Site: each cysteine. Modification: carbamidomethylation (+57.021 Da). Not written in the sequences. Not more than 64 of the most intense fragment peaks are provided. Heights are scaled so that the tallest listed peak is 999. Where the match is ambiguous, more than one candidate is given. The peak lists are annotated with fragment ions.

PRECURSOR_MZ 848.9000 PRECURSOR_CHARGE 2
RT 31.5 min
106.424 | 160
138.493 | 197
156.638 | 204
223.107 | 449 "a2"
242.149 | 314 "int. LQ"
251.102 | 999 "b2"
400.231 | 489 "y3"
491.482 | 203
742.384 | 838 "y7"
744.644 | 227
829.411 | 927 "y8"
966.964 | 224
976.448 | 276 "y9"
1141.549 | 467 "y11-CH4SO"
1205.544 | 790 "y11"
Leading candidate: SYLQTQM[Oxidation]SPGSTPQR - good
Formula: C70H113N21O26S; Explained intensity: 82%; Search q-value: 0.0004; Protein match: Peroxisomal acyl-coenzyme A oxidase 2 (ACOX2, Q99424); Observed mass: 1695.785 Da

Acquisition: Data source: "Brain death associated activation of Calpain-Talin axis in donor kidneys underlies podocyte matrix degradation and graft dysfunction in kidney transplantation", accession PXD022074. The sample comes from Homo sapiens. Digestion enzyme: trypsin. The mass spectrometer used for acquisition was Q Exactive HF.